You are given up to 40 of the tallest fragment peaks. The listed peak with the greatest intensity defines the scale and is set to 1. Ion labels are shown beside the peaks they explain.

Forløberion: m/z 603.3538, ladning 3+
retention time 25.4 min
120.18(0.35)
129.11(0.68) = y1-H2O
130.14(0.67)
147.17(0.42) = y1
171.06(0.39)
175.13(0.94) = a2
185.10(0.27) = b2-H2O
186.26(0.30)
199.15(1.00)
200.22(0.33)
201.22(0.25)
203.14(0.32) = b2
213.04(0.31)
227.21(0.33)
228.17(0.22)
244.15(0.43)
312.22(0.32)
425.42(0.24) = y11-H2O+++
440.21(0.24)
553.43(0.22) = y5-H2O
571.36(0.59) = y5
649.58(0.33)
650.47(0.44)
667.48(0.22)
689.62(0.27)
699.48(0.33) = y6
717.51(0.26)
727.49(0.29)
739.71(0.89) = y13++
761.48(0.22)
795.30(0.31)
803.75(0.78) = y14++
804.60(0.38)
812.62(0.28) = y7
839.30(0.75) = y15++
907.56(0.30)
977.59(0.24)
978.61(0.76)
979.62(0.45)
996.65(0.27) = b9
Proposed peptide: MAQGERPLIIKPDVIK
How sure: 0.99
Formula: C81H142N22O22S
Theoretical neutral mass: 1807.0390 Da
Bond coverage: 7 of 15
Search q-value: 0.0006
Protein: ATP-dependent RNA helicase DeaD (deaD, P57453)
Residues: 427-442
Measured neutral mass: 1807.040 Da
Residues whose order the peaks leave open: G4-I9, P12-I15

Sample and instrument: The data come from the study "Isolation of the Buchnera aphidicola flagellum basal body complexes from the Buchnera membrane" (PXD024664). The origin of the sample is Buchnera aphidicola str. APS (Acyrthosiphon pisum). Experimental condition: strain: APS (symbiont of Acyrthosiphon pisum); material: Buchnera cells isolated from pea aphids; host: Acyrthosiphon pisum line LSR1, 4th instar. The protein sample was treated with trypsin for digestion. The instrument was Orbitrap Fusion. Fragment tolerance: 0.5 m/z.